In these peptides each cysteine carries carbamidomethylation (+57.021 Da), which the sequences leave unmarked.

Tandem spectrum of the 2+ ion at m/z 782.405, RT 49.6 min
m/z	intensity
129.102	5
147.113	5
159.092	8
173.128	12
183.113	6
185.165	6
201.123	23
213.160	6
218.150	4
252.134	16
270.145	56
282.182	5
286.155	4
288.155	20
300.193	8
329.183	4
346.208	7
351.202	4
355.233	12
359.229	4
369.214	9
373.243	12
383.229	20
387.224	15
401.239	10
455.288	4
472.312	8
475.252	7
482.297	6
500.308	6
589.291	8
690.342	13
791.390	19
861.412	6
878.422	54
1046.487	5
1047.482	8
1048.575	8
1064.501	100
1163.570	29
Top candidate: LSSLVWSTTNEQAK (confident, 99%)
Modifications: none | Elemental formula: C68H110N18O24 | Share of listed intensity explained: 89% | Cleavages seen: 12 of 13 | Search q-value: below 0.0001 | Protein: Ubiquinone biosynthesis monooxygenase COQ6, mitochondrial (Coq6, Q9VMQ5) | Location: 276-289 | Taxon: Drosophila melanogaster | Observed mass: 1562.795 Da
Assignments:
y1-H2O 129.102
y1 147.113
W immonium 159.092
a2 173.128
b2-H2O 183.113
int(LV-CO) 185.165
b2 201.123
int(LV) 213.160
y2 218.150
b3-H2O 270.145
int(SLV-H2O) 282.182
int(VW) 286.155
b3 288.155
int(SLV) 300.193
y3-NH3 329.183
y3 346.208
a4 373.243
b4-H2O 383.229
int(SSLV) 387.224
b4 401.239
a5 472.312
y4 475.252
b5-H2O 482.297
b5 500.308
y5 589.291
y6 690.342
y7 791.390
y8 878.422
y9-H2O 1046.487
y9-NH3 1047.482
y9 1064.501
y10 1163.570

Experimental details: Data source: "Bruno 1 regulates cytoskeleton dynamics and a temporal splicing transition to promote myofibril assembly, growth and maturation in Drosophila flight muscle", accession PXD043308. The sample under study is from Drosophila melanogaster. Sample details: material: flight muscle. Protease: trypsin. Spectra were recorded on Q Exactive HF using HCD fragmentation.